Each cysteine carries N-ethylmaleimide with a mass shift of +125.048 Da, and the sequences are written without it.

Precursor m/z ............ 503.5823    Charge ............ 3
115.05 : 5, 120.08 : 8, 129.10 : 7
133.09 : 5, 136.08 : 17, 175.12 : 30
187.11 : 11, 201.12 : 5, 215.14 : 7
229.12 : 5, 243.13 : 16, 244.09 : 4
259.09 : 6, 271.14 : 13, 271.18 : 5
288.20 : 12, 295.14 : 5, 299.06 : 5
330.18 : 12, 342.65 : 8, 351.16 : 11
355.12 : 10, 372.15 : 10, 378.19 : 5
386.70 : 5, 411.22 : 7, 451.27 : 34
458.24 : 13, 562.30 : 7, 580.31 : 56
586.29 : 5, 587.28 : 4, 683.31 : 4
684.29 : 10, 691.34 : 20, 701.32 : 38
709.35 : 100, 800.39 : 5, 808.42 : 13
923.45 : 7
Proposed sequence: SK(+114.04)QQDVEEYIR
How sure: 0.99
Also possible: none
Calculated mass: 1507.7267 Da
Intensity explained: 79%
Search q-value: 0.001
Protein match: Ubiquitin carboxyl-terminal hydrolase (usp-5, A0A8D9I6U5)
Position in protein: 413-423
Species: Caenorhabditis elegans
Peptide ends: one end was not made by the enzyme
Residues whose order the peaks leave open: S1-K2
Fragment annotation:
Y immonium: 136.08
y1: 175.12
int VE-CO: 201.12
int VE: 229.12
int QD: 244.09
int EE: 259.09
y2-NH3: 271.18
y2: 288.20
b2: 330.18
b5-NH3(2+): 342.65
b5(2+): 351.16
int QQD: 372.15
y3: 451.27
b3: 458.24
y4-H2O: 562.30
y4: 580.31
b4: 586.29
b5-H2O: 683.31
b5-NH3: 684.29
y5-H2O: 691.34
b5: 701.32
y5: 709.35
b6: 800.39
y6: 808.42
y7: 923.45

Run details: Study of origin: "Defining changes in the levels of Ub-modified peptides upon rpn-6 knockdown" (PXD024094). The sample was obtained from Caenorhabditis elegans. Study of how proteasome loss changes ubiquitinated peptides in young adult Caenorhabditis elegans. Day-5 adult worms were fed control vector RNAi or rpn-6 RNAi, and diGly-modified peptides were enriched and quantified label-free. The sample: material: whole worms; genotype: wild type; time: day 5 of adulthood; extract: diGly (K-ε-GG) peptide enrichment; treatment: rpn-6 RNAi. Protein digestion was performed with trypsin. Instrument: Q Exactive HF (fragmentation by HCD).